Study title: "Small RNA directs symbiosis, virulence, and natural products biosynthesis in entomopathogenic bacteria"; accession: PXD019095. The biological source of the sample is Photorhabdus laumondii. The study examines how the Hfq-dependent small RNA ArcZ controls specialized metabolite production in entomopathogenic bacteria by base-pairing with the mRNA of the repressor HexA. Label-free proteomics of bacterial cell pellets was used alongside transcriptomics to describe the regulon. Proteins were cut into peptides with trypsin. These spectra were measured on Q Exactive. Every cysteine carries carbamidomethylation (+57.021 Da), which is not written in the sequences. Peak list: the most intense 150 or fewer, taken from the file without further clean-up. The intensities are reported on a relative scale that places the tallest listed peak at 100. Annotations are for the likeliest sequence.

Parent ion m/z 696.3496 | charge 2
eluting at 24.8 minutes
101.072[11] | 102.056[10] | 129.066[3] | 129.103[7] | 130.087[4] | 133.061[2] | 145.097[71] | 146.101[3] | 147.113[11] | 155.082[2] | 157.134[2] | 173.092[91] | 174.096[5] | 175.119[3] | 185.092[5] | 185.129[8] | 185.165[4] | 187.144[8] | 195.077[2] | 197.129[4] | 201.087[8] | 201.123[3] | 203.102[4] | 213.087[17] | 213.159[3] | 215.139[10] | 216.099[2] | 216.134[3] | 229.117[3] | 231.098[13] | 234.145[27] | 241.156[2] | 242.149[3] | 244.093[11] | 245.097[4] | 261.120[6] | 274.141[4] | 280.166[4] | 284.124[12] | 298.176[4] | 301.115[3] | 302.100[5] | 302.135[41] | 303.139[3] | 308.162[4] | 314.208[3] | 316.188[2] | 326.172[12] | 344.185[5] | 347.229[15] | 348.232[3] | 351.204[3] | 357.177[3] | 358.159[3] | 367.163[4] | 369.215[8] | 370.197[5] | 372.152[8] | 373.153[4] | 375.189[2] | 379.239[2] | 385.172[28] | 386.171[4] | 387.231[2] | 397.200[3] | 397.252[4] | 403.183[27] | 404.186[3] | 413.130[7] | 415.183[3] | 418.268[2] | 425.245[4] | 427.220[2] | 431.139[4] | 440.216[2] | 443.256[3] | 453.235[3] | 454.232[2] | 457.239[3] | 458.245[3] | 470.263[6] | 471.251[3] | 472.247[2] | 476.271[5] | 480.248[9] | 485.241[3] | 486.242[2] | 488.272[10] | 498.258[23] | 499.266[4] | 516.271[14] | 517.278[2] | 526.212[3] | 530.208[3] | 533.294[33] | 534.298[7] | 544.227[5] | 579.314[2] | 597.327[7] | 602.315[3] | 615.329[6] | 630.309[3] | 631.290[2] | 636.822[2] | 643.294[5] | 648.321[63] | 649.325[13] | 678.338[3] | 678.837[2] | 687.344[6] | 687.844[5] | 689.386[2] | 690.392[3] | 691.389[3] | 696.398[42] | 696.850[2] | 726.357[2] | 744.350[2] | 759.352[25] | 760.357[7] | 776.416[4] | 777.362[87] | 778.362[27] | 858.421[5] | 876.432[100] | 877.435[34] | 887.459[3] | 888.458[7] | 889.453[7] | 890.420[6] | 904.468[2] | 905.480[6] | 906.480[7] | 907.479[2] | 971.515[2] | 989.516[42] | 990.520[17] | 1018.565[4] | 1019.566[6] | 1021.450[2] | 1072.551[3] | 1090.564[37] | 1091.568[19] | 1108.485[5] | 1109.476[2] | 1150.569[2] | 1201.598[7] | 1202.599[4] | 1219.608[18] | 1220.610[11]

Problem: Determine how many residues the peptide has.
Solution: It contains 13 residues.

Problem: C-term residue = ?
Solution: Lysine, i.e. K.

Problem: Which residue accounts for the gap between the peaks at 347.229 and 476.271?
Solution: The match is glutamate (E): gap 129.042, residue mass 129.043.

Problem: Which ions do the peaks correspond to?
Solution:
- y1 +K, 147.113
- y2 +S, 234.145
- y3 +I, 347.229
- y4 +E, 476.271
- y5 +G, 533.294
- y6 +D, 648.321
- y7 +E, 777.362
- y8 +V, 876.432
- y9 +L, 989.516
- y10 +T, 1090.564
- y11 +E, 1219.608
- b2 +TA, 173.092
- b3 +E, 302.135
- b4 +T, 403.183
- b5 +L, 516.271
- b6 +V, 615.329
- y1-H2O, 129.103
- y1-NH3, 130.087
- y2-H2O, 216.134
- y6-H2O, 630.309
- y6-NH3, 631.290
- y7-H2O, 759.352
- y8-H2O, 858.421
- y10-H2O, 1072.551
- y11-H2O, 1201.598
- y12-H2O++, 636.822
- b2-H2O, 155.082
- b3-H2O, 284.124
- b4-H2O, 385.172
- b5-H2O, 498.258
- b6-H2O, 597.327
- a2, 145.097
- a3, 274.141
- a4, 375.189
- a5, 488.272
- precursor-H2O++, 687.344
- int LV-CO, 185.165
- int TL-CO, 187.144
- int TL-H2O, 197.129
- int AE, 201.087
- int IS, 201.123
- int ET-CO, 203.102
- int ET-H2O, 213.087
- int LV, 213.159
- int TL, 215.139
- int VE, 229.117
- int ET, 231.098
- int EDG, 302.100
- int TLV, 314.208
- int ETL-H2O, 326.172
- int ETL, 344.185
- int DGEI, 415.183
- int EDGE, 431.139
- int ETLV, 443.256
- immonium E, 102.056
- a2 iso1, 146.101
- b2 iso1, 174.096
- b3 iso1, 303.139
- y3 iso1, 348.232
- b4-H2O iso1, 386.171
- b4 iso1, 404.186
- b5-H2O iso1, 499.266
- b5 iso1, 517.278
- y5 iso1, 534.298
- y6 iso1, 649.325
- precursor-H2O++ iso1, 687.844
- y7-H2O iso1, 760.357
- y7 iso1, 778.362
- y8 iso1, 877.435
- y9 iso1, 990.520
- y10 iso1, 1091.568
- y11-H2O iso1, 1202.599
- y11 iso1, 1220.610

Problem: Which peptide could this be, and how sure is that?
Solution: TAETLVEDGEISK 99%
Likely interfering peptide: AGDQIQSGVDASIK (2+, m/z 694.86): b2 129.066, b3 244.093, b4 372.152, y4 418.268, b5 485.241, y7 689.386, y8 776.416, y9 904.468